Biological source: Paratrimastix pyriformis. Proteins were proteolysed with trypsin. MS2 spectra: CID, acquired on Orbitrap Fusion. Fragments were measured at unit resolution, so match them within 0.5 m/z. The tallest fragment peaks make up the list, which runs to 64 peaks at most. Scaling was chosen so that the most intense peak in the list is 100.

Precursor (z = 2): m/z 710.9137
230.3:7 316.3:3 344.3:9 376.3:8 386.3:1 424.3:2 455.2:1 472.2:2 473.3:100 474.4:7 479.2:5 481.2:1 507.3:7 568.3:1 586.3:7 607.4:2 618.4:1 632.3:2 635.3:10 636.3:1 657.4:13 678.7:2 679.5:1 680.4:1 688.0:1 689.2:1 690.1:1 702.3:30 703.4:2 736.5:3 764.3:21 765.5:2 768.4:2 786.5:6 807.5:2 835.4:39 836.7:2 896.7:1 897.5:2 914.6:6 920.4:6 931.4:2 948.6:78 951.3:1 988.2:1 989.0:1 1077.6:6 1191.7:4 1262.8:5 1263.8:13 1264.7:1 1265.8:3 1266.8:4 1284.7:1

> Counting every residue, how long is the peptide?
8 amino acid residues.

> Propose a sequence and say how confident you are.
[+229.1629]-NYQEAIPK[+229.1629] - confident

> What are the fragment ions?
316.3 -> a1, 344.3 -> b1, 376.3 -> y1, 473.3 -> y2, 474.4 -> y2 13C, 479.2 -> a2, 507.3 -> b2, 586.3 -> y3, 635.3 -> b3, 636.3 -> b3 13C, 657.4 -> y4, 764.3 -> b4, 765.5 -> b4 13C, 768.4 -> y5-H2O, 786.5 -> y5, 835.4 -> b5, 897.5 -> y6-NH3, 914.6 -> y6, 920.4 -> a6, 931.4 -> b6-NH3, 948.6 -> b6, 1077.6 -> y7

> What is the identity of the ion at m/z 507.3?
Peak at m/z 507.3, assigned b2: the first 2 residues (NY), charge 1+.

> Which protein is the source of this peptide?
BAR domain-containing protein (PAPYR_800, A0ABQ8UUI1), residues 124 to 131.

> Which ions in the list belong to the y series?
y1, y2, y3, y4, y5, y6 and y7.

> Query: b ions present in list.
b1, b2, b3, b4, b5 and b6.